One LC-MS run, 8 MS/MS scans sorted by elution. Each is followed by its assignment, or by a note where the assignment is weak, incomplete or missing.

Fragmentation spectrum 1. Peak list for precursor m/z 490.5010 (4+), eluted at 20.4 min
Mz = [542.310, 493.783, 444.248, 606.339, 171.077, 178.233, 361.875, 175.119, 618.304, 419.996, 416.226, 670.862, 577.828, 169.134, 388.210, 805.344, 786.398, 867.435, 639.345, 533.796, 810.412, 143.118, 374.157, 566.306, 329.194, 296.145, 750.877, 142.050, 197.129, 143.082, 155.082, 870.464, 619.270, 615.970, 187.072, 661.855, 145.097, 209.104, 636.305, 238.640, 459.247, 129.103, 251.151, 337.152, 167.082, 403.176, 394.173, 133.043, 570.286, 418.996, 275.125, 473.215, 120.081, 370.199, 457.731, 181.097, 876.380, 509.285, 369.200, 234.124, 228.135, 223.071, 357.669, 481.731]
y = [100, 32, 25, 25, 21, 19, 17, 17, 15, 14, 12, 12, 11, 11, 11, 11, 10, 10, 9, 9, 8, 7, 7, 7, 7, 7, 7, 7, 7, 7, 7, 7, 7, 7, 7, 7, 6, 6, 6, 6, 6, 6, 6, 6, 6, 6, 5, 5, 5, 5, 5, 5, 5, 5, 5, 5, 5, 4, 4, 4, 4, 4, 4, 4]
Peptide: LHHAC[Carbamidomethyl]Q[Deamidated]GAPVLRPSVC[Carbamidomethyl]R [0.99]
Mods: carbamidomethylation on C5, deamidation on Q6 and carbamidomethylation on C16
Molecular formula: C82H135N29O23S2
Calculated monoisotopic mass: 1957.9727 Da
Intensity explained: 62%
Annotated peaks: 542.310 is y9^2+, 493.783 is y8^2+, 444.248 is y7^2+, 606.339 is y11^2+, 361.875 is y9^3+, 175.119 is y1, 618.304 is y5, 670.862 is y12^2+, 577.828 is y10^2+, 169.134 is int PV-CO, 388.210 is b3, 805.344 is b7, 786.398 is y14^2+, 533.796 is y9-NH3^2+, 750.877 is y13^2+, 197.129 is int PV, 870.464 is y7-NH3, 615.970 is y16^3+, 187.072 is int Q[Deamidated]G, 661.855 is y12-H2O^2+, 209.104 is int HA, 459.247 is b4, 251.151 is b2, 403.176 is b7^2+, 394.173 is b7-H2O^2+, 133.043 is C(cam) immonium, 570.286 is y15^3+, 275.125 is int HH, 370.199 is b3-H2O, 876.380 is b8

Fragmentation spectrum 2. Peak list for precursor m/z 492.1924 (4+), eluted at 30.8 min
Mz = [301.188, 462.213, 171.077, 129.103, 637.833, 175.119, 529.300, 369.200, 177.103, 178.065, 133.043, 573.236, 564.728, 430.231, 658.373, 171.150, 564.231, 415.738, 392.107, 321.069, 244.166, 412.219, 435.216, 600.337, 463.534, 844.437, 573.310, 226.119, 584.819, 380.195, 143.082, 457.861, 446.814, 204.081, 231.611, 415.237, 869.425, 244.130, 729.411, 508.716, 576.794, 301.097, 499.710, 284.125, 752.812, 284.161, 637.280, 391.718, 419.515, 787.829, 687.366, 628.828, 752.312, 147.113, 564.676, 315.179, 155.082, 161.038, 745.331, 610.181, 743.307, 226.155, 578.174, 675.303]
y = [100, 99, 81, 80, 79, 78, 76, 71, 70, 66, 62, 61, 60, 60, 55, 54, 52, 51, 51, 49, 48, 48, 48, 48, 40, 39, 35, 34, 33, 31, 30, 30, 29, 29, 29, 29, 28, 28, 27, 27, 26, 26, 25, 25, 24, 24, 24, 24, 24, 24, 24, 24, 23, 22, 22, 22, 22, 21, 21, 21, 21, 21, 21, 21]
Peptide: C[Carbamidomethyl]C[Carbamidomethyl]AADDKEAC[Carbamidomethyl]FAVEGPK plus a calcium ion in place of two protons (+37.947 Da), site not determined [0.90]
Annotated peaks: 301.188 is y3, 129.103 is y1-H2O, 529.300 is y5, 133.043 is a1, 573.236 is y10^2+, 564.728 is y10-H2O^2+ iso1, 430.231 is y4, 564.231 is y10-H2O^2+, 392.107 is b3, 321.069 is b2, 244.166 is y2, 412.219 is y4-H2O, 600.337 is y6, 463.534 is y12^3+, 284.125 is int EGP, 752.812 is y13^2+ iso1, 284.161 is y3-NH3, 637.280 is y11^2+, 787.829 is y14^2+, 752.312 is y13^2+, 147.113 is y1, 610.181 is b10^2+, 743.307 is y13-H2O^2+, 226.155 is y2-H2O, 578.174 is b5

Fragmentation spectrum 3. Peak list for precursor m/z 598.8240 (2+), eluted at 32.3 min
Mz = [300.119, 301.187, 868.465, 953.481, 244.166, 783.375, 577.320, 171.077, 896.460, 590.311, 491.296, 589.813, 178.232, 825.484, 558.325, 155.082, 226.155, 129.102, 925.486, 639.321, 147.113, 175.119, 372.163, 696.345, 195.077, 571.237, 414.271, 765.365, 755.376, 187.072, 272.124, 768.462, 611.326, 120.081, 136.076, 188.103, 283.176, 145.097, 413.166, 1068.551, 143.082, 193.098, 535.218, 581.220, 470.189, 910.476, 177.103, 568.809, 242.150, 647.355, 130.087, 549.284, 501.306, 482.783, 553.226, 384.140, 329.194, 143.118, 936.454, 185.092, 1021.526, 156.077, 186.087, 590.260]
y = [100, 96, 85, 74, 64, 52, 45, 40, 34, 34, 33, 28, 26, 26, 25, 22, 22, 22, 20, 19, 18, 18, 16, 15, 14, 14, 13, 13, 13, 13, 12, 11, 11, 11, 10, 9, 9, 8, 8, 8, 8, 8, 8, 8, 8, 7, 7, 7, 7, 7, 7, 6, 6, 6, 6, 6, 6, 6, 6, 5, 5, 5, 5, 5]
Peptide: [Carbamyl]-GDRGPIGSIGPK [0.85] / another sequence or form [0.15]
Mods: carbamylation on the N-terminus
Molecular formula: C50H85N17O17
Calculated monoisotopic mass: 1195.6309 Da
Intensity explained: 63%
Annotated peaks: 301.187 is y3, 868.465 is a9, 953.481 is b10, 244.166 is y2, 783.375 is b8, 896.460 is b9, 590.311 is precursor-NH3^2+, 491.296 is y10^2+, 589.813 is precursor-H2O^2+, 825.484 is y9, 558.325 is y6, 155.082 is int GP, 226.155 is y2-H2O, 129.102 is y1-H2O, 925.486 is a10, 639.321 is b6, 147.113 is y1, 372.163 is b3, 696.345 is b7, 414.271 is y4, 765.365 is b8-H2O, 755.376 is a8, 768.462 is y8, 611.326 is a6, 283.176 is y3-H2O, 130.087 is y1-NH3, 501.306 is y5, 482.783 is y10-NH3^2+, 936.454 is b10-NH3

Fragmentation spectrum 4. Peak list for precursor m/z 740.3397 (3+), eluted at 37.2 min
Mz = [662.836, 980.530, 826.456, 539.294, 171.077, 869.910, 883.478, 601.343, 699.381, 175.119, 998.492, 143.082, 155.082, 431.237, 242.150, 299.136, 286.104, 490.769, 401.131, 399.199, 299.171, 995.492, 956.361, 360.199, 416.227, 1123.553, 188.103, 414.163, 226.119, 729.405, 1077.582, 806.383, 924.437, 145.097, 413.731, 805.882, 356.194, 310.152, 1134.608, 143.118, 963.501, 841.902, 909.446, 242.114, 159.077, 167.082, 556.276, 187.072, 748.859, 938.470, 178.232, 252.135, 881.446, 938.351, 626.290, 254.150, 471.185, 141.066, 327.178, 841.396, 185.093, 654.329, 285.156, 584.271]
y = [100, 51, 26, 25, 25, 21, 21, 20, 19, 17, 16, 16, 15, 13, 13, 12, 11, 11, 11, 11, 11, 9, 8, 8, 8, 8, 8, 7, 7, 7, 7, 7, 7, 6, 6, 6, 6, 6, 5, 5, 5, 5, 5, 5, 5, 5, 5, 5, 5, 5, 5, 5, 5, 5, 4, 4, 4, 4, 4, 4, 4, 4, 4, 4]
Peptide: GEP[Oxidation]GDDGPSGAEGPPGPQGLAGQR [0.70] / GEPGDDGP[Oxidation]SGAEGPPGPQGLAGQR [0.05] / another sequence or form [0.25]
The site of the modification is ambiguous.
Annotated peaks under the best match: 980.530 is y10, 826.456 is y8, 539.294 is y11^2+, 883.478 is y9, 601.343 is y6, 175.119 is y1, 431.237 is y4, 242.150 is int GLA, 299.136 is int GPSG, 286.104 is int P[Oxidation]GD, 490.769 is y10^2+, 401.131 is int P[Oxidation]GDD, 299.171 is int QGL, 956.361 is b11, 360.199 is y3, 729.405 is y7, 1077.582 is y11, 413.731 is y8^2+, 1134.608 is y12, 963.501 is y10-NH3, 242.114 is int GPS, 159.077 is a2, 187.072 is b2, 252.135 is int GPP, 938.351 is b11-H2O

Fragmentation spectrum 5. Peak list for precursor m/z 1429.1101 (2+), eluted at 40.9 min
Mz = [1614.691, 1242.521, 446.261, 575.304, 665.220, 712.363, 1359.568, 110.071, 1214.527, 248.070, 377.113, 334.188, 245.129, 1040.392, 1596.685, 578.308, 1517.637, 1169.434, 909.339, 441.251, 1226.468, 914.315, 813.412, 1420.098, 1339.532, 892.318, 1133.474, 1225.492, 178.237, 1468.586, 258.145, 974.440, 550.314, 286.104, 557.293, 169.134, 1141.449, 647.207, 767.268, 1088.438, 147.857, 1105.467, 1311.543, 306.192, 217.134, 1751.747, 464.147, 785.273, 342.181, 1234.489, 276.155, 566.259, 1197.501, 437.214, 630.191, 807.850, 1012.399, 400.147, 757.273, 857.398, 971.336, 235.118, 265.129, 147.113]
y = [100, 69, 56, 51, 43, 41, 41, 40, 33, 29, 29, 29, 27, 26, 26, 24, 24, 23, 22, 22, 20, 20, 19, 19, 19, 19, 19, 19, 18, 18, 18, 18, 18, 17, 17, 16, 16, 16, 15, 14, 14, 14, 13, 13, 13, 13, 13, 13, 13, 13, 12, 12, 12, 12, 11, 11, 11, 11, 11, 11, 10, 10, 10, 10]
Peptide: SC[Carbamidomethyl]ESNSPFPVHPGTPEC[Carbamidomethyl]C[Carbamidomethyl]THEGLEK picked at isotope +1 [0.99]
Mods: carbamidomethylation on C2, carbamidomethylation on C17 and carbamidomethylation on C18
Molecular formula: C118H178N34O43S3
Calculated monoisotopic mass: 2855.1949 Da
Intensity explained: 75%
Annotated peaks: 1614.691 is y14, 1242.521 is b11, 446.261 is y4, 575.304 is y5, 665.220 is b6, 712.363 is y6, 1359.568 is y11, 110.071 is H immonium, 1214.527 is a11, 248.070 is b2, 377.113 is b3, 334.188 is int PVH, 245.129 is int PF, 1596.685 is y14-H2O, 578.308 is int PFPVH, 1517.637 is y13, 909.339 is b8, 441.251 is int PFPV, 813.412 is y7, 1420.098 is precursor-NH3^2+, 892.318 is b8-NH3, 1133.474 is y9, 1225.492 is b11-NH3, 258.145 is y2-H2O, 974.440 is y17^2+, 557.293 is y5-H2O, 1141.449 is b20^2+, 647.207 is b6-H2O, 1088.438 is b10-NH3, 1105.467 is b10, 217.134 is int PF-CO, 1751.747 is y15, 464.147 is b4, 785.273 is int PEC[Carbamidomethyl]C[Carbamidomethyl]TH, 342.181 is int PFP, 1234.489 is b22^2+, 276.155 is y2, 437.214 is int HEGL, 807.850 is y14^2+, 235.118 is int HP, 147.113 is y1

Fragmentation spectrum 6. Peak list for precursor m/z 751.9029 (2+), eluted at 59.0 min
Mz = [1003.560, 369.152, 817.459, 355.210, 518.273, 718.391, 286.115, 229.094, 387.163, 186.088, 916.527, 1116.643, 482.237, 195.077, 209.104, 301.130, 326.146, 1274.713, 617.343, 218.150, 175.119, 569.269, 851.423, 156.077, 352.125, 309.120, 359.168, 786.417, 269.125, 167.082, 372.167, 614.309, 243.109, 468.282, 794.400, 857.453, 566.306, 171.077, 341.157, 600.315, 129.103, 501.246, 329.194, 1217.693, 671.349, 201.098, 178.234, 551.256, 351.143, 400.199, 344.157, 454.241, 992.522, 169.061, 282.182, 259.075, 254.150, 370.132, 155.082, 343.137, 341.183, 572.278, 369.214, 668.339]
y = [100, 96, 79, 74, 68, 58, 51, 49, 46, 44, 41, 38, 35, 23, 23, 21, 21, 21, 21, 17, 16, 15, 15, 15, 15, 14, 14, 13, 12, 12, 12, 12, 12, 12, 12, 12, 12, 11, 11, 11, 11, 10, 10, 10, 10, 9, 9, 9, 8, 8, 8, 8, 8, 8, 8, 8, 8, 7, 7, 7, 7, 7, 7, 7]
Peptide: [Carbamyl]-GQGTLSVVTVYHAK [0.90]
Mods: carbamylation on the N-terminus
Molecular formula: C66H107N19O21
Calculated monoisotopic mass: 1501.7889 Da
Intensity explained: 72%
Annotated peaks: 1003.560 is y9, 369.152 is b4-H2O, 817.459 is y7, 355.210 is y3, 518.273 is y4, 718.391 is y6, 286.115 is b3, 229.094 is b2, 387.163 is b4, 186.088 is int QG, 916.527 is y8, 1116.643 is y10, 482.237 is b5-H2O, 209.104 is int HA, 301.130 is int YH, 1274.713 is y12, 617.343 is y5, 218.150 is y2, 569.269 is b6-H2O, 359.168 is a4, 372.167 is int YHA, 600.315 is y5-NH3, 129.103 is y1-H2O, 501.246 is y4-NH3, 1217.693 is y11, 201.098 is a2, 400.199 is int VYH, 668.339 is b7-H2O

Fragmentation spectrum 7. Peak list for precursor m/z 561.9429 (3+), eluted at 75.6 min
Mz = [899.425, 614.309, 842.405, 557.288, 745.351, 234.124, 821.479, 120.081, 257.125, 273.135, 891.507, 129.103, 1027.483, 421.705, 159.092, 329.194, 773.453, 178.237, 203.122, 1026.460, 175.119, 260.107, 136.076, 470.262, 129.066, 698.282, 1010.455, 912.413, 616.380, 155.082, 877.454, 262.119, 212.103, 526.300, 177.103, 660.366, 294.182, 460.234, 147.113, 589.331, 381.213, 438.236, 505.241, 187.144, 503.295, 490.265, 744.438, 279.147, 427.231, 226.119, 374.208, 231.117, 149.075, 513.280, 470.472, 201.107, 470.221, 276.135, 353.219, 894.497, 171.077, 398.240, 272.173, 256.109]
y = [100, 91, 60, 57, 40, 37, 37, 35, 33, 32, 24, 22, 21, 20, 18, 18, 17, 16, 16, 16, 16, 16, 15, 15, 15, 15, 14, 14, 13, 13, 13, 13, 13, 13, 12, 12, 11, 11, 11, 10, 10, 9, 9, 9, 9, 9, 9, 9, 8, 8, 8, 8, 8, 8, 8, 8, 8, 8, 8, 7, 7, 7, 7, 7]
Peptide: GAQLGVMQGPMGPMGPR [0.99]
Mods: none
Molecular formula: C70H118N22O20S3
Calculated monoisotopic mass: 1682.8055 Da
Intensity explained: 45%
Peptide ends: one end was not made by the enzyme
Annotated peaks: 899.425 is y9, 614.309 is y6, 557.288 is y5, 745.351 is y7, 257.125 is b3, 1027.483 is y10, 421.705 is y8^2+, 329.194 is y3, 203.122 is int VM-CO, 175.119 is y1, 260.107 is int MQ, 129.066 is b2, 1010.455 is y10-NH3, 155.082 is int GP, 526.300 is b6, 460.234 is y4, 279.147 is y5^2+, 427.231 is b5, 231.117 is int VM, 398.240 is int QLGV, 272.173 is y2

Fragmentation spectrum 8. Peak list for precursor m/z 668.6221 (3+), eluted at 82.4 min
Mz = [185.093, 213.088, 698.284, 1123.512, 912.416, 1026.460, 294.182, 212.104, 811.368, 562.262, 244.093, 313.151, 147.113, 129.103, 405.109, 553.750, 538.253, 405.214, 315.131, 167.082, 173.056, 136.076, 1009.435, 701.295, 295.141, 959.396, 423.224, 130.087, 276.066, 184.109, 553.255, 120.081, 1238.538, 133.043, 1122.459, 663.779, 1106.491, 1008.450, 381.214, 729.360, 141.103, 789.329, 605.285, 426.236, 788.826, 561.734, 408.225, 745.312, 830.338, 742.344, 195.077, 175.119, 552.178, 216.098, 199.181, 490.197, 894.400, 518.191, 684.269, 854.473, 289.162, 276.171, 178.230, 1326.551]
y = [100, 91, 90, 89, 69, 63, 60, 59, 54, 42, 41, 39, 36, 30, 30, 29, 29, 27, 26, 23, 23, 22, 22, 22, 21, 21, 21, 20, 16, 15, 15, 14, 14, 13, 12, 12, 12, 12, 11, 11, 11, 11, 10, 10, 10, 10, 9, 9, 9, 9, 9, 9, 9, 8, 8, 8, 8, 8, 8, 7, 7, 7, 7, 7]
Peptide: [Carbamyl]-EAALSYGFYGC[Carbamidomethyl]HC[Carbamidomethyl]GVGGR [0.90]
Mods: carbamylation on the N-terminus, carbamidomethylation on C11 and carbamidomethylation on C13
Molecular formula: C85H122N26O27S2
Calculated monoisotopic mass: 2002.8414 Da
Intensity explained: 17%
Annotated peaks: 244.093 is b2, 315.131 is b3, 173.056 is b1, 136.076 is Y immonium, 959.396 is y9, 120.081 is F immonium, 133.043 is C(cam) immonium, 1122.459 is y10, 663.779 is y12^2+, 789.329 is y14^2+ iso1, 605.285 is y6, 788.826 is y14^2+, 561.734 is y10^2+, 745.312 is y13^2+, 742.344 is y7, 175.119 is y1, 216.098 is a2, 289.162 is y3, 1326.551 is y12

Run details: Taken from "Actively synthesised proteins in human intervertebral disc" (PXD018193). The biological material was derived from Homo sapiens. Experimental condition: material: nucleus pulposus; clinical group: adolescent idiopathic scoliosis (young, non-degenerated); treatment: ex vivo explant culture with heavy arginine and lysine in hypoxia (1% oxygen); time: 7 days; medium: arginine- and lysine-free alpha-MEM with 10% dialysed FBS, Arg6 and Lys4. Digestion of the proteins employed trypsin. Spectra were acquired by HCD fragmentation; the instrument was Orbitrap Fusion Lumos.